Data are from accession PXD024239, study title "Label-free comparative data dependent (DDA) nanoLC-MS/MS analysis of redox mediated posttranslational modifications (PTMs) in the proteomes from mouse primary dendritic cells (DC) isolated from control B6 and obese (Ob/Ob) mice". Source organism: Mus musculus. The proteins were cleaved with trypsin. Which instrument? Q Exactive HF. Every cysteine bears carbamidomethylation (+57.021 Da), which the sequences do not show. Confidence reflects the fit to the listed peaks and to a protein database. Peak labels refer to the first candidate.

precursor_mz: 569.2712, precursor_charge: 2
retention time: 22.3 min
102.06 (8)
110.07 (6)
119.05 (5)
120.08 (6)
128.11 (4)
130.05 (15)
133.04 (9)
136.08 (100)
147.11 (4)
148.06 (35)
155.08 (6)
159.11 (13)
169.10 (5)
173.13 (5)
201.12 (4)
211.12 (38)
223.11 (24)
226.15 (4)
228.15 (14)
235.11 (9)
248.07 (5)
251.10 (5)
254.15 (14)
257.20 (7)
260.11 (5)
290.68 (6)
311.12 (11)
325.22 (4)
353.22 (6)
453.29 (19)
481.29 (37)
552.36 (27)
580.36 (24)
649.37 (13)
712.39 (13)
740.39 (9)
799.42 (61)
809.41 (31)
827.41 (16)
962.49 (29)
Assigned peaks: imm. E (102.06), y1-H2O (130.05), imm. C(cam) (133.04), imm. Y (136.08), y1 (148.06), int. PG (155.08), b2-NH3 (211.12), int. SY-CO (223.11), b2 (228.15), int. CS (248.07), int. SY (251.10), int. PGV (254.15), int. VC (260.11), b6(2+) (290.68), y2 (311.12), int. PGVV (353.22), a5 (453.29), b5 (481.29), a6 (552.36), b6 (580.36), a7 (712.39), b7 (740.39), a8 (799.42), b8-H2O (809.41), b8 (827.41)
Top candidate: ARPGVVCSYE
Reliability: 0.99
Theoretical neutral mass: 1136.5284 Da
Explained intensity: 82%
Backbone bonds with an ion: 6 of 9
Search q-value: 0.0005
Observed mass: 1136.528 Da
Peptide ends: one end was not made by the enzyme